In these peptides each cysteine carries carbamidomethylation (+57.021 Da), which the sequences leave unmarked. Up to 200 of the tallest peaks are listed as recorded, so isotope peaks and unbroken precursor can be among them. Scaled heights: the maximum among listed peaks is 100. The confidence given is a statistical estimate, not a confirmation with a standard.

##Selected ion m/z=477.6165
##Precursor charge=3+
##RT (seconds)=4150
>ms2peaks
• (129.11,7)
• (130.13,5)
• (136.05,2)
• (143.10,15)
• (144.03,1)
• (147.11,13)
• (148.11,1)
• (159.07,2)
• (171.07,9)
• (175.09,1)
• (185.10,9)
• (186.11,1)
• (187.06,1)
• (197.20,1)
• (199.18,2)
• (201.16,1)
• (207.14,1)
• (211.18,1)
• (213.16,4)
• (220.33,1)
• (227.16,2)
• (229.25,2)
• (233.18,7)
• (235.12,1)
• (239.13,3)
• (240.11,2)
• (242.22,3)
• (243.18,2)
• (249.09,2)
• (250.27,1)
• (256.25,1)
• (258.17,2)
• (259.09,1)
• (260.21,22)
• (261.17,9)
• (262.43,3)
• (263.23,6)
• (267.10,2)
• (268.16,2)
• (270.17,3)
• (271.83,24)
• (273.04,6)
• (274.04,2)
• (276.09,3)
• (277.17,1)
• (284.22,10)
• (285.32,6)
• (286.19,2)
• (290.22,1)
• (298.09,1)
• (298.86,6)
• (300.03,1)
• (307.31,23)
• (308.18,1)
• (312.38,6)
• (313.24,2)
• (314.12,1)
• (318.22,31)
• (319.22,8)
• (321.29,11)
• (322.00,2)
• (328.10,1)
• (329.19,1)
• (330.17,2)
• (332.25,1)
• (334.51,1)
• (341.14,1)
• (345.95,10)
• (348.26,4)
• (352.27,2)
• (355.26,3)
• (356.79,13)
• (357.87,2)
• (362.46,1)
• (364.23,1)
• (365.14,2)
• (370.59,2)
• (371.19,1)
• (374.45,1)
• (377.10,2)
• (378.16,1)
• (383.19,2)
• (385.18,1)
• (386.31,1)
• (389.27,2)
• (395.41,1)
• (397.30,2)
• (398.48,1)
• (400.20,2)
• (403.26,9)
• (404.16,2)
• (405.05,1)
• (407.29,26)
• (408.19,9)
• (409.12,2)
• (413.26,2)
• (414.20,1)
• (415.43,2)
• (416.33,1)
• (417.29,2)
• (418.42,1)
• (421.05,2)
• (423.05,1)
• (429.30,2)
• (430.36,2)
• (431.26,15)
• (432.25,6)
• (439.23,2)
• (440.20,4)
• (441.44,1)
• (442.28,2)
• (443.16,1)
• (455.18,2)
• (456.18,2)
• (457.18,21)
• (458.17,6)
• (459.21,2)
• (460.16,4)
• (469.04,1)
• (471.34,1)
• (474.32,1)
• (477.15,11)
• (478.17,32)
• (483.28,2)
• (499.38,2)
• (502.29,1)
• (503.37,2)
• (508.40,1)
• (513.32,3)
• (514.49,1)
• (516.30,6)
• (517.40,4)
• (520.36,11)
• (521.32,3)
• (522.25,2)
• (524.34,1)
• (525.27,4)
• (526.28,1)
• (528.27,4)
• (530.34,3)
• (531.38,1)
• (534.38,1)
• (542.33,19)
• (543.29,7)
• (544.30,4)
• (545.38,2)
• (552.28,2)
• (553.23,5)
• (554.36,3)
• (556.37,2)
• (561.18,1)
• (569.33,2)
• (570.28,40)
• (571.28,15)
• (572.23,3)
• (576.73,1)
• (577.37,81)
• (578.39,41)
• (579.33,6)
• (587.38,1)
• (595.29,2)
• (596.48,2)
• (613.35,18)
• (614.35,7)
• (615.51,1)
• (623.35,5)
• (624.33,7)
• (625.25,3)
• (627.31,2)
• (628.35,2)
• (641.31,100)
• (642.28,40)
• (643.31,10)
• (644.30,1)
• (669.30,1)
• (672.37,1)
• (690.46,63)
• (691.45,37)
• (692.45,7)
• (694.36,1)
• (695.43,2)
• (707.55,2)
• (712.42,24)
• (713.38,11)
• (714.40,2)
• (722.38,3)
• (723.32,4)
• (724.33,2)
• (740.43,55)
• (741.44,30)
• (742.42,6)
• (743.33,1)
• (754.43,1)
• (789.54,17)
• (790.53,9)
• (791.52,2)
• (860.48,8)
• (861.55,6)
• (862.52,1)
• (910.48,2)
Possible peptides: not identified
Precursor neutral mass: 1429.828 Da

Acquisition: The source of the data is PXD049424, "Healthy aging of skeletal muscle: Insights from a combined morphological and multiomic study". This sample is of Homo sapiens origin. Sample conditions: material: skeletal muscle biopsy; clinical group: healthy (no neuromuscular disorder); extract: whole tissue protein lysate, tryptic digest. Proteins were digested with trypsin. Acquisition details: instrument Orbitrap Fusion Lumos, fragmentation HCD. Expect fragment mass errors of up to 0.5 m/z.